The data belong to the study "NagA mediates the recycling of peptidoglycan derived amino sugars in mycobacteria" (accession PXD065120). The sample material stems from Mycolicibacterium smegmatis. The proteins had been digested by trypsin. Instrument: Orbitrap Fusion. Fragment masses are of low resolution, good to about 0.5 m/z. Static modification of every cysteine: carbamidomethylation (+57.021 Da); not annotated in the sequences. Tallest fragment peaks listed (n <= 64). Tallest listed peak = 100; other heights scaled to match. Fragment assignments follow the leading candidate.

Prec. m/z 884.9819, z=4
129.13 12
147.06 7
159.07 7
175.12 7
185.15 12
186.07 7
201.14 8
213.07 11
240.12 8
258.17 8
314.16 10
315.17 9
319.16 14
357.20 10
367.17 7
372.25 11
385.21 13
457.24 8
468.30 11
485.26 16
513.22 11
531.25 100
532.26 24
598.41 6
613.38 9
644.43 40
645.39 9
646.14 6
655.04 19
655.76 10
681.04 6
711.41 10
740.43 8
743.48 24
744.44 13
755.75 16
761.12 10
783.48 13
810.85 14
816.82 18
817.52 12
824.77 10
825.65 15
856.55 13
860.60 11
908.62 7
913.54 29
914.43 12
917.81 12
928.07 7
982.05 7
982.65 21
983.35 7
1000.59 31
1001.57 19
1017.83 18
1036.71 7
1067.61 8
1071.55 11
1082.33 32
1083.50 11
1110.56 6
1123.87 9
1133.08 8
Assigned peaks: 147.06 y1 +K | 319.16 y3 +TA | 531.25 y5 +PD | 644.43 y6 +I | 743.48 y7 +V | 856.55 y8 +L | 913.54 y9 +G | 1000.59 y10 +S | 1071.55 y11 +A | 159.07 b2 +AS | 258.17 b3 +V | 485.26 b5 +NI | 613.38 b6 +K | 1067.61 b10 | 598.41 b11^2 +K | 711.41 b13^2 +IL | 761.12 b14^2 +V | 860.60 b16^2 +QA | 917.81 b17^2 +N | 982.05 b18^2 +E | 1017.83 b19^2 +A | 1082.33 b20^2 +E | 1133.08 b21^2 +T | 755.75 b21^3 | 129.13 y1-18 | 201.14 y2-17 | 240.12 b3-18 | 468.30 b5-17 | 908.62 b17-18^2 | 372.25 b4 or y7^2 | 655.04 b12^2 or b18^3 | 532.26 y5 isotope | 645.39 y6 isotope | 744.44 y7 isotope | 914.43 y9 isotope | 1001.57 y10 isotope
Candidates:
* ASVNIKPLEDKILVQANEAETTTASGLVIPDTAK [confident]
Mods: none; Formula: C154H262N40O54; Calculated mass: 3535.8985 Da; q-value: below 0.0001; Source protein: Co-chaperonin GroES (groES, A0QSS3); Precursor neutral mass: 3535.898 Da; Order not shown by the fragments: A1-S2, N4-I5, P7-D10, Q15-A16, P30-D31, T32-A33